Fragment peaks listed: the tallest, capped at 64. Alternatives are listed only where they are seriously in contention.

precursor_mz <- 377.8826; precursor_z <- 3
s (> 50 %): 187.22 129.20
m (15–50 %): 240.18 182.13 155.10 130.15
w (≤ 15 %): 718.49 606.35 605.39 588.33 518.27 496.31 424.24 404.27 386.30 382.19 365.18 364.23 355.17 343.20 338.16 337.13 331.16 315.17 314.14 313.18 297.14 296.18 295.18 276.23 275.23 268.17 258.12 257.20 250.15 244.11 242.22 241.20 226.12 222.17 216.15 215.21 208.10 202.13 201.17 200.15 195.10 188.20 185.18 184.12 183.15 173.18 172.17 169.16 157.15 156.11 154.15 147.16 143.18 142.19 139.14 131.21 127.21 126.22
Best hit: TLQALSNEKK (99%)
Mods: none | Formula: C48H86N14O17 | Calculated monoisotopic mass: 1130.6295 Da | Error: -3.1 ppm | Explained intensity: 42% | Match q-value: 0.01 | From protein: Neuronal migration protein doublecortin (Dcx, Q9ESI7) | Protein's organism: Rattus norvegicus | Measured neutral mass: 1130.626 Da | Residues whose order the peaks leave open: T1-L2
Ions assigned: 187.22 (a2) | 129.20 (y1-H2O) | 275.23 (y2) | 147.16 (y1) | 605.39 (y5) | 172.17 (b3²⁺) | 215.21 (b2) | 606.35 (y5 M+1) | 518.27 (y4) | 404.27 (y3) | 718.49 (y6) | 343.20 (b3)

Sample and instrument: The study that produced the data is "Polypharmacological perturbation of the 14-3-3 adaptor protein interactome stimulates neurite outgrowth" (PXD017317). Taxonomy: Rattus norvegicus. The proteins were cleaved with trypsin. Acquisition instrument: Orbitrap Fusion. The fragment scans are low resolution (about ±0.5 m/z).